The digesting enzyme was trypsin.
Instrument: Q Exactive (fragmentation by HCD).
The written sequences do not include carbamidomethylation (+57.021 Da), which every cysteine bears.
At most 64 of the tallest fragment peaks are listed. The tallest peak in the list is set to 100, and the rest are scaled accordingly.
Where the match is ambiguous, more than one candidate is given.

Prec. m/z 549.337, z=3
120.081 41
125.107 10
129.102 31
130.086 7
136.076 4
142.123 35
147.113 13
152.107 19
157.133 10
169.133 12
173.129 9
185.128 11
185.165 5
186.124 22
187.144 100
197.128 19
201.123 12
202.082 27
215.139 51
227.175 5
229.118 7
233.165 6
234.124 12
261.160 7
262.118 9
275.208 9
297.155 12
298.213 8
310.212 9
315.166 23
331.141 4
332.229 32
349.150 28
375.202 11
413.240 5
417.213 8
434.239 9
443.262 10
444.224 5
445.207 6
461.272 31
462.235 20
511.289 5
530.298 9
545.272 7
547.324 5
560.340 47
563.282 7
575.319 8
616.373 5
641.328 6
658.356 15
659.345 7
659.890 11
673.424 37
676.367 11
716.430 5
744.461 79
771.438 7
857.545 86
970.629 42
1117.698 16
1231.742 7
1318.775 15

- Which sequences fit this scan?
  * LTLSNFLLAIVEGKK, probability 0.99

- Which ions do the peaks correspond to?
  120.081 = imm. F | 129.102 = y1-H2O | 130.086 = y1-NH3 | 147.113 = y1 | 157.133 = int. LA-CO | 173.129 = int. LS-CO | 185.128 = int. LA | 186.124 = int. GK | 187.144 = a2 | 197.128 = b2-H2O | 201.123 = int. LS | 202.082 = int. SN | 215.139 = b2 | 227.175 = int. LL | 229.118 = int. VE | 233.165 = int. FL-CO | 234.124 = int. NF-CO | 261.160 = int. FL | 262.118 = int. NF | 275.208 = y2 | 297.155 = int. LSN-H2O | 298.213 = int. LLA | 310.212 = b3-H2O | 315.166 = int. LSN | 331.141 = int. SNF-H2O | 332.229 = y3 | 349.150 = int. SNF | 375.202 = int. NFL | 413.240 = int. AIVE | 443.262 = y4-H2O | 461.272 = y4 | 462.235 = int. LSNF | 511.289 = b5-H2O | 560.340 = y5 | 616.373 = y11^2+ | 658.356 = b6-H2O | 659.345 = b6-NH3 | 659.890 = y12^2+ | 673.424 = y6 | 676.367 = b6 | 716.430 = y13^2+ | 744.461 = y7 | 771.438 = b7-H2O | 857.545 = y8 | 970.629 = y9 | 1117.698 = y10 | 1231.742 = y11 | 1318.775 = y12

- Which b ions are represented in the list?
  b2 and b6.

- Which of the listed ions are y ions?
  y1, y2, y3, y4, y5, y6, y7, y8, y9, y10, y11, y12 and y13.

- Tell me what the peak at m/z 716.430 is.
  The signal at m/z 716.430 corresponds to y13^2+, namely the last 13 residues (LSNFLLAIVEGKK), charge 2+.

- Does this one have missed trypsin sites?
  1 found, after K14.